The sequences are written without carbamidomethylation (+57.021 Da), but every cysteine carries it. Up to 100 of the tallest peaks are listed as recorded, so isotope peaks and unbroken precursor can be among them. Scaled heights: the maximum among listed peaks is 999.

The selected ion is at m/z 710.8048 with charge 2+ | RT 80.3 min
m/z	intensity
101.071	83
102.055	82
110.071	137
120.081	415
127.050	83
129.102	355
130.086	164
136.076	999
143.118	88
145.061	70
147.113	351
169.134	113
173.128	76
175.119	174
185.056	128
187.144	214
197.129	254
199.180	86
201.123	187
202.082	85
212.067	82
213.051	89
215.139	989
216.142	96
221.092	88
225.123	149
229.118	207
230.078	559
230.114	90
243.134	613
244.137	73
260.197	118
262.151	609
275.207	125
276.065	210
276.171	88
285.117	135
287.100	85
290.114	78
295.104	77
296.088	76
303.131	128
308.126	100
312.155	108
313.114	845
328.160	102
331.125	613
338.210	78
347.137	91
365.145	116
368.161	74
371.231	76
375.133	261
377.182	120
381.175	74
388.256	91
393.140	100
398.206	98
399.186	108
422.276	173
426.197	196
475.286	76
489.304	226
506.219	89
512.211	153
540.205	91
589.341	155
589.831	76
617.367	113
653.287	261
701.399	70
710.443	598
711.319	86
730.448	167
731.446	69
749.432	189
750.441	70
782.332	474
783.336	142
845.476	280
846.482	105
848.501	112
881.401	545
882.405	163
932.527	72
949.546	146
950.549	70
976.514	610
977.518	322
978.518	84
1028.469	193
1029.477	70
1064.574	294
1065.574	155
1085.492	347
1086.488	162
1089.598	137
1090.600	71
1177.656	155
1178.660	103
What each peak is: 102.055 [imm(E)]; 120.081 [imm(F)]; 136.076 [imm(Y)]; 145.061 [a2]; 175.119 [y1]; 262.151 [y2]; 308.126 [a3]; 365.145 [a4]; 368.161 [internal-YGF]; 375.133 [b4-18]; 377.182 [y3]; 393.140 [b4]; 506.219 [y4]; 512.211 [a5]; 540.205 [b5]; 653.287 [y5]; 782.332 [y6]; 783.336 [y6 M+1]; 881.401 [y7]; 882.405 [y7 M+1]; 1028.469 [y8]; 1029.477 [y8 M+1]; 1085.492 [y9]; 1086.488 [y9 M+1]
Best match: N[Deamidated]GYGFVEFEDSR
Conf.: 0.98
Not ruled out: -
Mods: deamidation on N1; Formula: C63H85N15O23; Share of listed intensity explained: 30%; Observed mass: 1419.595 Da; Order taken from the database: N1-Y3

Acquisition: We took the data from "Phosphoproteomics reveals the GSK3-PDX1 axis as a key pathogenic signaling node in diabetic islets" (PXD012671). Organisms in this study: Homo sapiens and Mus musculus. Sample details: material: pancreatic islets. Cleaved with trypsin. Fragmentation by HCD; spectra measured on Q Exactive.